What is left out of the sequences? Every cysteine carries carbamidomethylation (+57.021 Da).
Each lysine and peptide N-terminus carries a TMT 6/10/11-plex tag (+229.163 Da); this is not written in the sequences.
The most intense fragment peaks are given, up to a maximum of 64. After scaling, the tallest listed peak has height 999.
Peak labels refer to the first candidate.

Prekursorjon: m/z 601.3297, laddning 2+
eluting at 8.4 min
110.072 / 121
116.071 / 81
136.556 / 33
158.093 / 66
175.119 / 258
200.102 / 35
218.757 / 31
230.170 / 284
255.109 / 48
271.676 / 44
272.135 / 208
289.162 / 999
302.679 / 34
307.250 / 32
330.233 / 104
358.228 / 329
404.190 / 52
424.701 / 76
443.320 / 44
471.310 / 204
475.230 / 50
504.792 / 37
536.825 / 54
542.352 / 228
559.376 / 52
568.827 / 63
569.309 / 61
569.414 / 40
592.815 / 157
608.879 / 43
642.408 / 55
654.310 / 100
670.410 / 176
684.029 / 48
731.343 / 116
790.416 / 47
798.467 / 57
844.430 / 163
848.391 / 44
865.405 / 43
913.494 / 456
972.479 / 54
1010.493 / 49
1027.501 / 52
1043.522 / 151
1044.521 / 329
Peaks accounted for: {"175.119": "y_1", "289.162": "y_2", "404.190": "y_3", "731.343": "y_6", "844.430": "y_7", "358.228": "b_1", "471.310": "b_2", "542.352": "b_3", "670.410": "b_4", "798.467": "b_5", "913.494": "b_6", "158.093": "y_1-NH3", "272.135": "y_2-NH3", "330.233": "a_1", "443.320": "a_2", "592.815": "p-NH3 2+", "200.102": "int(AQ)", "230.170": "whole tag"}
Putative IDs:
- QLAQQDNR 0.99
PTMs: only the fixed ones
Formula: C46[13C]4H85N16[15N]O17
Calculated monoisotopic mass: 1200.6414 Da
Mass error: +2.9 ppm
Explained intensity: 68%
Bond coverage: 7 of 7
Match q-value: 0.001
Protein match: RUN and FYVE domain containing 3 (RUFY3, A0A8V0XNK5)
Protein positions: 494-501
Organism: Gallus gallus
Neutral mass: 1200.645 Da

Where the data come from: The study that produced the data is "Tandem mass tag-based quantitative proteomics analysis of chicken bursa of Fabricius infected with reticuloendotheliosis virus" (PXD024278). The sample analysed here came from Gallus gallus. Conditions of this sample: strain: specific-pathogen-free chicken; material: bursa of Fabricius; fraction: 8. Proteins were subjected to digestion with trypsin. MS2 spectra: HCD, acquired on Q Exactive Plus.